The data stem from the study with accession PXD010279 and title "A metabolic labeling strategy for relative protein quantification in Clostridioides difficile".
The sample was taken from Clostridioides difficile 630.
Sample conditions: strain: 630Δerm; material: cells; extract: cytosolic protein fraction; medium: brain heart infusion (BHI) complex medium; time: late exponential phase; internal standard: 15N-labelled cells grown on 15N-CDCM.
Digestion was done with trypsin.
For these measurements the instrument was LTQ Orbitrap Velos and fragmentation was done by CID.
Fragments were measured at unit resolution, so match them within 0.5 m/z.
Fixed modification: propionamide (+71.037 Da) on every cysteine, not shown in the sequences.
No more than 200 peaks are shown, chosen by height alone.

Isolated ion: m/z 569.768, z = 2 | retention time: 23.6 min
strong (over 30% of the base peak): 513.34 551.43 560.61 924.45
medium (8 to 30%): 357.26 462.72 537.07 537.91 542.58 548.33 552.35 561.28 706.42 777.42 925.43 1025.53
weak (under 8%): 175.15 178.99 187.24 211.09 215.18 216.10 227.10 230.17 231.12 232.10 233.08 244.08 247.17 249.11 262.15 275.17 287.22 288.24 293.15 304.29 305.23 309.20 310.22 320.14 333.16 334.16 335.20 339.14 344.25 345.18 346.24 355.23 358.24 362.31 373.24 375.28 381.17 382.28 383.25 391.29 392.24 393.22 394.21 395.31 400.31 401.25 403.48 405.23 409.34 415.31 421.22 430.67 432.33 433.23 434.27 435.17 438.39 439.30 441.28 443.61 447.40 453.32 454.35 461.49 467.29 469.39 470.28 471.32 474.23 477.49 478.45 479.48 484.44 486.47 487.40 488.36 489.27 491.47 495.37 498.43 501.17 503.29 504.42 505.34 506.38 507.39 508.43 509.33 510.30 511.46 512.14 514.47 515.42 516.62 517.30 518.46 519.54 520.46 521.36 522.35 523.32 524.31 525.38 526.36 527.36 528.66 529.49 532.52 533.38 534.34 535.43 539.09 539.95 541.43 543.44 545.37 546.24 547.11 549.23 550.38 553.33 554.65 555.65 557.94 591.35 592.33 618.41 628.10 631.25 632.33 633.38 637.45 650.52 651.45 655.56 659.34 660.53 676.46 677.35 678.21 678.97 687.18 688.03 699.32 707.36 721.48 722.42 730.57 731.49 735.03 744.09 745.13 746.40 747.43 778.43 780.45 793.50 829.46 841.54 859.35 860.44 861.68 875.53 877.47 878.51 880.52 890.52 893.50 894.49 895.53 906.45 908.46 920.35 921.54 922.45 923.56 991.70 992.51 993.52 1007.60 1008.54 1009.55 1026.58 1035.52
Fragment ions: 187.24 a2; 215.18 b2; 262.15 y2; 344.25 b3-H2O; 357.26 y3-H2O; 358.24 y3-H2O isotope; 433.23 b4; 434.27 b4 isotope; 462.72 y8²⁺; 513.34 y9²⁺; 548.33 b5; 549.23 b5 isotope; 560.61 prec-H2O²⁺; 591.35 y5; 592.33 y5 isotope; 706.42 y6; 707.36 y6 isotope; 746.40 b7-H2O; 747.43 b7-H2O isotope; 777.42 y7; 778.43 y7 isotope; 859.35 b8-H2O; 877.47 b8; 878.51 b8 isotope; 924.45 y8; 925.43 y8 isotope; 992.51 b9; 993.52 b9 isotope; 1025.53 y9; 1026.58 y9 isotope
Candidate sequences:
  ITM(+15.99)ADESIDK	99%
PTMs: oxidation on M3
Theoretical neutral mass: 1137.5224 Da
Intensity explained: 49%
Bonds covered: 7 of 9
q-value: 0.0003